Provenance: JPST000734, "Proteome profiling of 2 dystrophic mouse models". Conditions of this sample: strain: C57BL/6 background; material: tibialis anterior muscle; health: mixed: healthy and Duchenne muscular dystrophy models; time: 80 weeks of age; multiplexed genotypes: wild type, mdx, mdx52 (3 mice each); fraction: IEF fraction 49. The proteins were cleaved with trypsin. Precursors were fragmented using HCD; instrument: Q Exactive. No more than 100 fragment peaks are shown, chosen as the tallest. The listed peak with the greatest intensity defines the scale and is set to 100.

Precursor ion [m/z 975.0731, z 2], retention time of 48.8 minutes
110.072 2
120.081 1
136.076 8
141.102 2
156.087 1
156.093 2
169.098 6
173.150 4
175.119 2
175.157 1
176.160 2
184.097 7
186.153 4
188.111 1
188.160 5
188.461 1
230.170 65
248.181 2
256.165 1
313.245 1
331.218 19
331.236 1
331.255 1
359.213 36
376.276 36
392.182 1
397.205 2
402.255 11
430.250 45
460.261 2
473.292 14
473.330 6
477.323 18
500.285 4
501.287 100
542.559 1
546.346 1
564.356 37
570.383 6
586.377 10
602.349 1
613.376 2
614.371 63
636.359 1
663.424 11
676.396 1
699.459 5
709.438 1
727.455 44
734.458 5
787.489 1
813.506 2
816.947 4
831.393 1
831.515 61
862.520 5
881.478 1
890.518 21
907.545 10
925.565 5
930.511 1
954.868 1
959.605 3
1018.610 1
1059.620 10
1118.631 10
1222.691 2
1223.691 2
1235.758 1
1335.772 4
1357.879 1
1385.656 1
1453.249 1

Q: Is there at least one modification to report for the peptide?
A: Yes. Mods: a TMT 6/10/11-plex tag on the N-terminus, succinylation on K7 and a TMT 6/10/11-plex tag on K13.

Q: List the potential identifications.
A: [TMT6plex]-EAAILYK[Succinyl]PAVSTK[TMT6plex] (prob. 90%)

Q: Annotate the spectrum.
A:
* 376.276 = y1
* 477.323 = y2
* 564.356 = y3
* 663.424 = y4
* 734.458 = y5
* 831.515 = y6
* 1059.620 = y7
* 1222.691 = y8
* 1335.772 = y9
* 359.213 = b1
* 430.250 = b2
* 501.287 = b3
* 614.371 = b4
* 727.455 = b5
* 890.518 = b6
* 1118.631 = b7
* 546.346 = y3-H2O
* 813.506 = y6-H2O
* 709.438 = b5-H2O
* 331.218 = a1
* 402.255 = a2
* 473.292 = a3
* 586.377 = a4
* 699.459 = a5
* 862.520 = a6
* 141.102 = internal-PA-CO
* 169.098 = internal-PA
* 256.165 = internal-AAI
* 392.182 = internal-YK[Succinyl]
* 397.205 = internal-K[Succinyl]PA
* 136.076 = Y immonium
* 230.170 = tag ion
* 1223.691 = y8 13C